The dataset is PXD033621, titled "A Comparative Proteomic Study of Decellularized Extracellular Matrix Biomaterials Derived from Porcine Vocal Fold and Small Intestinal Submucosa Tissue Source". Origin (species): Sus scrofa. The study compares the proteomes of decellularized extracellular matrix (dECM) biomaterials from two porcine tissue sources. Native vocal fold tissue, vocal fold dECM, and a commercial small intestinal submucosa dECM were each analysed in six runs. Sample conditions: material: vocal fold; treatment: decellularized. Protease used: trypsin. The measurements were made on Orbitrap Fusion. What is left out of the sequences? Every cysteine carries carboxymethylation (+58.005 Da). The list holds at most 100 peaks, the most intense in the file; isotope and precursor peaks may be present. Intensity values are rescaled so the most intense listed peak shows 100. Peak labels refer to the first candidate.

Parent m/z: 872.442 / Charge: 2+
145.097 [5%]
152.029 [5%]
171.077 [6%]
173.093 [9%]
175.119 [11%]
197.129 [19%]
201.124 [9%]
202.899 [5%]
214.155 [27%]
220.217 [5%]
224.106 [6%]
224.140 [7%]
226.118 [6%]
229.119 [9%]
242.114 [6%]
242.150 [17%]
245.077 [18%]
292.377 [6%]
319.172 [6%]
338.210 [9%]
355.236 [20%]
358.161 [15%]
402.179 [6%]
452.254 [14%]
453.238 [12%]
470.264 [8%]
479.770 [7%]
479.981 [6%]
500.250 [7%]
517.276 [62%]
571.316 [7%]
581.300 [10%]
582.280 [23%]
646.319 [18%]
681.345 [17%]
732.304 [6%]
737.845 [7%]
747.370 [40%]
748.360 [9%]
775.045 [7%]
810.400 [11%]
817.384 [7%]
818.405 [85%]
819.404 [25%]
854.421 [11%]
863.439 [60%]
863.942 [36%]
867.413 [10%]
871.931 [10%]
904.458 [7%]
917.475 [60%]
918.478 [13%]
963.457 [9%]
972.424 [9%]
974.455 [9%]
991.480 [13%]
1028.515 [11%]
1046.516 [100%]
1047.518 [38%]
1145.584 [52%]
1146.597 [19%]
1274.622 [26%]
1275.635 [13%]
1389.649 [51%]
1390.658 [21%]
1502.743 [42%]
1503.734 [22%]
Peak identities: 175.119 y1, 319.172 y3, 517.276 y5, 646.319 y6, 747.370 y7, 818.405 y8, 917.475 y9, 1046.516 y10, 1145.584 y11, 1274.622 y12, 1389.649 y13, 1502.743 y14, 242.150 b2, 355.236 b3, 470.264 b4, 500.250 y5-17, 1028.515 y10-18, 224.140 b2-18, 338.210 b3-17, 452.254 b4-18, 453.238 b4-17, 581.300 b5-18, 582.280 b5-17, 681.345 b6-17, 810.400 b7-17, 214.155 a2, 863.439 p-18^2+, 145.097 int AT-28, 173.093 int AT, 201.124 int LD-28, 229.119 int LD, 245.077 int DE, 358.161 int LDE, 819.404 y8 iso1, 863.942 p-18^2+ iso1, 918.478 y9 iso1, 1047.518 y10 iso1, 1275.635 y12 iso1, 1390.658 y13 iso1, 1503.734 y14 iso1
Proposed sequence: QLLDEVEVATEPTGSR, 0.99
Chemical formula: C73H122N20O29
Calculated monoisotopic mass: 1742.8687 Da
Matched intensity: 82%
Protein's organism: Sus scrofa
Measured neutral mass: 1742.869 Da
Residues whose order the peaks leave open: Q1-L2, P12-T13, G14-S15